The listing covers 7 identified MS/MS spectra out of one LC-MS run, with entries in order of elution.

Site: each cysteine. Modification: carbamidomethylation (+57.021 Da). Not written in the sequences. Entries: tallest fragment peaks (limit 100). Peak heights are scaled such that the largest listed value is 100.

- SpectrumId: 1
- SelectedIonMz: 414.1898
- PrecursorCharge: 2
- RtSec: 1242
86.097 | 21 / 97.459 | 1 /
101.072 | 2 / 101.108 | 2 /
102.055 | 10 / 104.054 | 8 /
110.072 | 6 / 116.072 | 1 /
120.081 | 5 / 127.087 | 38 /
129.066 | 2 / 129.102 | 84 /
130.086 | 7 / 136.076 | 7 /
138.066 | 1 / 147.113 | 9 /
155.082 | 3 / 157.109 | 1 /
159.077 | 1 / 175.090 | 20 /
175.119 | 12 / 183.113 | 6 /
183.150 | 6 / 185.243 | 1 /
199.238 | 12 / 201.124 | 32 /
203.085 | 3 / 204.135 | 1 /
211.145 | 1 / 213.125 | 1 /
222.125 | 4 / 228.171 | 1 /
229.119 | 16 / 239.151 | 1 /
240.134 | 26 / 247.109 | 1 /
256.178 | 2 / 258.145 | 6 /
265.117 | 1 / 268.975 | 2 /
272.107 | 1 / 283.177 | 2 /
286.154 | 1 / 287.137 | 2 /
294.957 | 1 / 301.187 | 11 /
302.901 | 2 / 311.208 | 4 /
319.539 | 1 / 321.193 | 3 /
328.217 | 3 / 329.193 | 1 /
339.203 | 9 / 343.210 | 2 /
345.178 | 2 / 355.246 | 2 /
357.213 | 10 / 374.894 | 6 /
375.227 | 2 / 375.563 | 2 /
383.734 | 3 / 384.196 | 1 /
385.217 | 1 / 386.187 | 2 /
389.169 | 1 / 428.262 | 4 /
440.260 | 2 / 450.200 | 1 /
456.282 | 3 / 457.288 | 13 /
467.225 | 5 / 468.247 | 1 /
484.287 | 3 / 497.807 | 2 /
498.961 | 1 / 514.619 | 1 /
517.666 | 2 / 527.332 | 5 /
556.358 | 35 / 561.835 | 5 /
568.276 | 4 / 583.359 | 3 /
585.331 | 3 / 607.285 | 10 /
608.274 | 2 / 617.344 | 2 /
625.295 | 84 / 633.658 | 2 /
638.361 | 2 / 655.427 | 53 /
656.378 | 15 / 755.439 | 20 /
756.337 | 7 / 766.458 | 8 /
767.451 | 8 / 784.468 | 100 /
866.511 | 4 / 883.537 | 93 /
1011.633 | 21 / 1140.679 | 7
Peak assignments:
102.055,imm E
104.054,imm M
136.076,imm Y
157.109,y1-18
175.090,a2
175.119,y1
203.085,b2
286.154,y2-18
287.137,y2-17
450.200,y3-17
467.225,y3
568.276,y4
607.285,y5-18
608.274,y5-17
625.295,y5
756.337,y6
Candidate peptides:
1. AMGTYER (secure)
Likely also present: VEKVEVVRPGK (3+), giving y1 147.113, y2 204.135, b2 229.119, y3 301.187, b3 357.213, b4 456.282, y4 457.288, y5 556.358, y6 655.427, y7 784.468, y8 883.537, y9 1011.633, y10 1140.679

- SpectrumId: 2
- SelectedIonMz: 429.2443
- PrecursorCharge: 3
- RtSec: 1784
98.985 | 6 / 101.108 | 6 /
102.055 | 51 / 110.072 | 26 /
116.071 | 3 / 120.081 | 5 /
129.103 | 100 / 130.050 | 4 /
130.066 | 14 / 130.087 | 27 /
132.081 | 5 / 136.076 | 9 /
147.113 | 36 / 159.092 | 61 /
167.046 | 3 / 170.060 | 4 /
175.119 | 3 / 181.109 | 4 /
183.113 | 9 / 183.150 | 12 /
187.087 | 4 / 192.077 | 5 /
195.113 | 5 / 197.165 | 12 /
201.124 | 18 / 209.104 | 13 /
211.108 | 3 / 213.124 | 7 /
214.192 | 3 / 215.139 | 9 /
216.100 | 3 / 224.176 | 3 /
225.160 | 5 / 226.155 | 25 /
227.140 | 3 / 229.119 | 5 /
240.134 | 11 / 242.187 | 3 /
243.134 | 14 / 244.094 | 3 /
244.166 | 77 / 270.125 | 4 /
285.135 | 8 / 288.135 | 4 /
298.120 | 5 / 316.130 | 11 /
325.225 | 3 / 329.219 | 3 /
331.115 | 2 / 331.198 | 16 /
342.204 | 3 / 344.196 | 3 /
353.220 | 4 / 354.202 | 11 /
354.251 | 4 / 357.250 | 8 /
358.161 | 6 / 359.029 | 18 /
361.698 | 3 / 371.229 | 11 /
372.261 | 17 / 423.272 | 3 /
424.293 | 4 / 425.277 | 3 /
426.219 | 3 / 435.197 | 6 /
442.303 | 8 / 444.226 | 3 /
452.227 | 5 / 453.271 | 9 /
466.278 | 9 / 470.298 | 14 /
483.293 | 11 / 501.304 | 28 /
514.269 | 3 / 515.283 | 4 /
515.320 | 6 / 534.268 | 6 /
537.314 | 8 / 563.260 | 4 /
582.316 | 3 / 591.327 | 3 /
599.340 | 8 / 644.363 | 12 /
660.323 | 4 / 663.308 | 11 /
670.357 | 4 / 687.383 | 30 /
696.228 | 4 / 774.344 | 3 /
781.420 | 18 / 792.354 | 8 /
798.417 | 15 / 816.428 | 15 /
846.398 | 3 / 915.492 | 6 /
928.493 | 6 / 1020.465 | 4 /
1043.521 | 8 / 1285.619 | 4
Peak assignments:
101.108,a1
102.055,imm E
129.103,y1-18
130.087,y1-17
147.113,y1
159.092,imm W
214.192,a2
224.176,b2-18
225.160,b2-17
226.155,y2-18
227.140,y2-17
242.187,b2
244.166,y2
342.204,int(IEV)
344.196,y5^2
353.220,b3-18
354.202,b3-17
354.251,y3-18
358.161,int(EVE)
371.229,b3
372.261,y3
442.303,a4
444.226,int(WEK)
453.271,b4-17
470.298,b4
483.293,y4-18
501.304,y4
582.316,b5-17
599.340,b5
670.357,y5-17
687.383,y5
798.417,y6-18
816.428,y6
915.492,y7
Candidate peptides:
1. KIEVEWEKPK (secure)
Likely also present: NEDFHEAISPK (3+), giving b2 244.094, y3 331.198, y5 515.320, y6 644.363, y7 781.420, y8 928.493, y9 1043.521

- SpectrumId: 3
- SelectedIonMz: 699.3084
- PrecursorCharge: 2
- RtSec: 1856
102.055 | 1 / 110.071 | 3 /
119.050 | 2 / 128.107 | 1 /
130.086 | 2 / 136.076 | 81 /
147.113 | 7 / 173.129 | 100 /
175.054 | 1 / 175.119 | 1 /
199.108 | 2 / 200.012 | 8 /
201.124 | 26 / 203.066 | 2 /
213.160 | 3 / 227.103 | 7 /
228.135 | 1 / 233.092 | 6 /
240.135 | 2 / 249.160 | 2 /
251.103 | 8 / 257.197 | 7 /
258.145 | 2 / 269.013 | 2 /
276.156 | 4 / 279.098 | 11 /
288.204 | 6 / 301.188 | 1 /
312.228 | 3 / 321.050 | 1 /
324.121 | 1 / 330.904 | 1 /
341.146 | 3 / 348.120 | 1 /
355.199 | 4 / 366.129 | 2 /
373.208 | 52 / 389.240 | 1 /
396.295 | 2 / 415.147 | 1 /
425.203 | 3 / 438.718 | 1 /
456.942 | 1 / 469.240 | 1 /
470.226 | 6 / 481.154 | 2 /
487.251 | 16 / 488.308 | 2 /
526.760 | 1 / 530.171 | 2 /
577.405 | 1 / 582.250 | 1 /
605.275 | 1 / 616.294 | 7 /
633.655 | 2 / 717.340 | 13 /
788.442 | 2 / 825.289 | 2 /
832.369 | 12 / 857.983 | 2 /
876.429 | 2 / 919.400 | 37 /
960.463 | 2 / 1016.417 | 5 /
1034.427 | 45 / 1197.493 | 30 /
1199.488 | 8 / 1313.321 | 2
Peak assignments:
102.055,imm E
130.086,y1-17
136.076,imm Y
147.113,y1
173.129,a2
199.108,int(PE-28)
201.124,b2
203.066,int(DS)
227.103,int(PE)
251.103,int(YD-28)
258.145,y2-18
276.156,y2
279.098,int(YD)
341.146,int(ENP)
348.120,int(YDS-18)
355.199,y3-18
366.129,int(YDS)
373.208,y3
469.240,y4-18
470.226,y4-17
481.154,int(YDSD)
487.251,y4
616.294,y5
717.340,y6
832.369,y7
919.400,y8
1016.417,y9-18
1034.427,y9
1197.493,y10
Candidate peptides:
1. SLYDSDTENPEK (secure)

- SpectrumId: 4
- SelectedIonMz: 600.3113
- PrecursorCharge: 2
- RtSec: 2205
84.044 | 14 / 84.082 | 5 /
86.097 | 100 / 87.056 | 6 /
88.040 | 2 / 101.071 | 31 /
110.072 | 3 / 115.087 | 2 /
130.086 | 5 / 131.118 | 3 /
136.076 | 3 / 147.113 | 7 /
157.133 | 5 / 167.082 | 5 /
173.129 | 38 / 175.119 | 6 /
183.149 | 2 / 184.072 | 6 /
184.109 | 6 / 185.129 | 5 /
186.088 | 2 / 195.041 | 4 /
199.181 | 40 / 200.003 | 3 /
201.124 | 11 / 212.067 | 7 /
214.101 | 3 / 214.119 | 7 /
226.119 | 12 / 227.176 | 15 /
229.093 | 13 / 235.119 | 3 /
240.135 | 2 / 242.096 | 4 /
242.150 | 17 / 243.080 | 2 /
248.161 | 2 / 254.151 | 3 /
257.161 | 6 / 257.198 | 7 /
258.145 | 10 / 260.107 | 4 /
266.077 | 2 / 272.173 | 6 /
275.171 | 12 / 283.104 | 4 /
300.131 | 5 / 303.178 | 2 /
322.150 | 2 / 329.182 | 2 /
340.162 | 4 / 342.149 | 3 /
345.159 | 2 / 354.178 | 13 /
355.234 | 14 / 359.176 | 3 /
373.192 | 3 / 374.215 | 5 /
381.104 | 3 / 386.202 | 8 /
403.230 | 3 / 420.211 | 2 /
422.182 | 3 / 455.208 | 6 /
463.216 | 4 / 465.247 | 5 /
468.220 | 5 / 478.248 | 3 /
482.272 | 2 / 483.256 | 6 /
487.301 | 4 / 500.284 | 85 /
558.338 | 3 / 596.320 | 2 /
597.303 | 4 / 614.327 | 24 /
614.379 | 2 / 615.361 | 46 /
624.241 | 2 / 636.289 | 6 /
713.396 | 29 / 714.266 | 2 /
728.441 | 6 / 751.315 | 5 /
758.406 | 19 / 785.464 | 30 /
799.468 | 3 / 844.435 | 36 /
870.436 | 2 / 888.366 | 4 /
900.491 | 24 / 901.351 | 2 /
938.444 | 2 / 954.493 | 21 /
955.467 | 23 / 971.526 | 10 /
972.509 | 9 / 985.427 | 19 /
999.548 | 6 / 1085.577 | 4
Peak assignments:
86.097,imm L/I
87.056,a1
88.040,imm D
175.119,y1
212.067,b2-17
229.093,b2
242.150,int(IGA)
283.104,b3-17
300.131,b3
303.178,y3
374.215,y4
487.301,y5
558.338,y6
615.361,y7
728.441,y8
785.464,y9
900.491,y10
954.493,y11-17
971.526,y11
1085.577,y12
Candidate peptides:
1. NNADGIGAIAAGR (secure)
Likely also present: ILQMVNPQQK (2+), giving y1 147.113, b2 227.176, y2 275.171, b3 355.234, y3 403.230, y4 500.284, y5 614.327, y6 713.396, y7 844.435

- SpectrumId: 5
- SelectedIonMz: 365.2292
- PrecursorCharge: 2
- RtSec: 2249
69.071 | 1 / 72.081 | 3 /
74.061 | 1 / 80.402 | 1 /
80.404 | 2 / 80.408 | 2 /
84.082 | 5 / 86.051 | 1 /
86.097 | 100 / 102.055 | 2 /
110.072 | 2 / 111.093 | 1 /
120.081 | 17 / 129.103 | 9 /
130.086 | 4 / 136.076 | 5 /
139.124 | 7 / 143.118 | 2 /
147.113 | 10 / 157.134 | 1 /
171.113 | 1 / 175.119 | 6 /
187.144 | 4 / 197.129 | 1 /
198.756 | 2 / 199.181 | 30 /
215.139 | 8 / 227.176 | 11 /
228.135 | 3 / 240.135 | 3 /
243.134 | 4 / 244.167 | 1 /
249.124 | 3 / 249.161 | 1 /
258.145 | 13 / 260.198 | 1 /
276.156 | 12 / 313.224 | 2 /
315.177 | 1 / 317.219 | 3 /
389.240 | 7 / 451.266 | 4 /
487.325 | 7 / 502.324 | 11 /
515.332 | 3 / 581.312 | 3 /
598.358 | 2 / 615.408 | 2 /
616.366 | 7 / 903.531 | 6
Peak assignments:
84.082,imm K-17
86.097,imm L/I
102.055,imm E
129.103,y1-18
130.086,y1-17
143.118,int(GL-28)
147.113,y1
171.113,int(GL)
215.139,a2
228.135,int(GLG)
243.134,b2
244.167,y5^2
260.198,y2
317.219,y3
487.325,y5
598.358,y6-18
616.366,y6
Candidate peptides:
1. LEGLGLK (probable)

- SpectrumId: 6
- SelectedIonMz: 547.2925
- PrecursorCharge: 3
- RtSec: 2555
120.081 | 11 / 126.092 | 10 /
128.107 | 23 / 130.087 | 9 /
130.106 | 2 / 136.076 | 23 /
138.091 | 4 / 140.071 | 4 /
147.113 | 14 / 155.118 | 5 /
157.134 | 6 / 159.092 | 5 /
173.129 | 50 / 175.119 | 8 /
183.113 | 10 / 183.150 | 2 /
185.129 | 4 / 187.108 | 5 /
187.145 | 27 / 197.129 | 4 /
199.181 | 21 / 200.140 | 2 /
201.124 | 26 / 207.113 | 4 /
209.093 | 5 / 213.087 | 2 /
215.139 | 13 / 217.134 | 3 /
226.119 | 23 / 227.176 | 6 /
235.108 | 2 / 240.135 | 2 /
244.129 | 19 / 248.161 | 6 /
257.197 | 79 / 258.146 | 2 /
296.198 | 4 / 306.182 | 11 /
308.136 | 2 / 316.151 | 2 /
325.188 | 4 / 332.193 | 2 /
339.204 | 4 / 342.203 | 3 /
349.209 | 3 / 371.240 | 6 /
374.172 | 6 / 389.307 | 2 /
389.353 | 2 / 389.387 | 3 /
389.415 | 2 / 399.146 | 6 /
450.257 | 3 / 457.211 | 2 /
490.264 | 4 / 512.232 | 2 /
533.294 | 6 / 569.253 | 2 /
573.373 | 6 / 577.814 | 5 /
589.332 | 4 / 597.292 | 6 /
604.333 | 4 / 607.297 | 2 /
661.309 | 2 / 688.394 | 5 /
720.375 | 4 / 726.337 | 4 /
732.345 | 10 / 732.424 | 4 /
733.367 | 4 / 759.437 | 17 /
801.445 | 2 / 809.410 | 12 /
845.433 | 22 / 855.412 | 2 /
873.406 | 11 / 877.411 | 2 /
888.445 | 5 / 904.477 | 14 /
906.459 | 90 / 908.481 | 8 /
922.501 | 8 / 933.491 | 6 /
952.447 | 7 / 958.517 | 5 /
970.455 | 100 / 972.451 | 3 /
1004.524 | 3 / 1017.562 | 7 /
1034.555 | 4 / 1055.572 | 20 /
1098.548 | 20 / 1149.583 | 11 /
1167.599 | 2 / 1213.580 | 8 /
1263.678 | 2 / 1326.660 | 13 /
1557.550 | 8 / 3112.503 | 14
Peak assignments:
120.081,imm F
130.087,y1-17
147.113,y1
173.129,a2
183.113,b2-18
201.124,b2
248.161,y2
296.198,b3-18
342.203,int(ILD)
349.209,y3
374.172,int(PFE)
450.257,y4
533.294,y5-64
597.292,y5
607.297,y10^2
720.375,y12^2
726.337,y6
809.410,y7-64
873.406,y7
906.459,y8-64
952.447,y8-18
970.455,y8
1034.555,y9-64
1098.548,y9
1149.583,y10-64
1213.580,y10
1326.660,y11
Candidate peptides:
1. VTILDKPFEM[+15.9949]TTTK (secure)

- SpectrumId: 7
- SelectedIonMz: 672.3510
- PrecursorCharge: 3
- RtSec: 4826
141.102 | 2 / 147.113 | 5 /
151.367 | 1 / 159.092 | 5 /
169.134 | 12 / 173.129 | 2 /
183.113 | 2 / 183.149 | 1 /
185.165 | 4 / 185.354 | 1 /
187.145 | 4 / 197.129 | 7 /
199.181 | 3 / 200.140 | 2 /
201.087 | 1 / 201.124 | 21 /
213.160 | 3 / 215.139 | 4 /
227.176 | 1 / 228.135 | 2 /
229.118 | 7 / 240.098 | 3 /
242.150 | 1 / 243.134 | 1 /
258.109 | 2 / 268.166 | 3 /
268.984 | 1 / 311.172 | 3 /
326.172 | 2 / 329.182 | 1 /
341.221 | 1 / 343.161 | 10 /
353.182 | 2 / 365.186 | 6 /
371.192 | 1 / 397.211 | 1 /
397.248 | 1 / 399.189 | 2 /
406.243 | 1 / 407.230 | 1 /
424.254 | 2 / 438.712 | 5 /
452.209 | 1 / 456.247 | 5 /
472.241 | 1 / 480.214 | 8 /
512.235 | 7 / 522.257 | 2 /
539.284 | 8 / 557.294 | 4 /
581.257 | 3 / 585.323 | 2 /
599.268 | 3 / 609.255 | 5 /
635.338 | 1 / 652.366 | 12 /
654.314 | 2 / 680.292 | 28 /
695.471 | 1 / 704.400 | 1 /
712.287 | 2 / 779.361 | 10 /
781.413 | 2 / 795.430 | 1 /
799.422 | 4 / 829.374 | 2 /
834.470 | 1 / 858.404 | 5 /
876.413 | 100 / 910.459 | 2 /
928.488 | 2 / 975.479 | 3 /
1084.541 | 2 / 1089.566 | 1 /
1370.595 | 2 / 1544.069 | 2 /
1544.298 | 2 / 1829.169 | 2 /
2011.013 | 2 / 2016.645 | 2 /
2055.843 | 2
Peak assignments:
147.113,y1
169.134,int(VP-28)
185.165,int(LV-28)
187.145,int(LT-28)
197.129,int(VP)
200.140,int(LN-28)
201.087,int(AE)
201.124,a2
213.160,int(LV)
215.139,int(LT)
228.135,int(LN)
229.118,b2
240.098,int(EQ-18)
242.150,int(QL)
243.134,int(IE)
258.109,int(EQ)
268.166,int(PVA)
311.172,int(NLT-18)
329.182,int(NLT)
341.221,int(LNL)
343.161,b3
353.182,int(IEQ-18)
365.186,y3
371.192,int(IEQ)
397.211,int(PVAE)
438.712,y8^2
456.247,b4
472.241,int(TIEQ)
480.214,y4
512.235,int(PVAED)
539.284,b5-18
557.294,b5
599.268,int(PVAEDS)
609.255,y5
652.366,b6-18
680.292,y6
779.361,y7
781.413,b7-18
799.422,b7
858.404,y8-18
876.413,y8
910.459,b8-17
975.479,y9
Candidate peptides:
1. DLNLTIEQLVPVAEDSMK (secure)

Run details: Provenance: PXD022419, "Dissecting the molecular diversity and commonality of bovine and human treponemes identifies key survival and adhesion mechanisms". Recorded for this sample: organism: Treponema phagedenis; material: cell pellet. The protein sample was treated with trypsin for digestion. Data acquired on Q Exactive.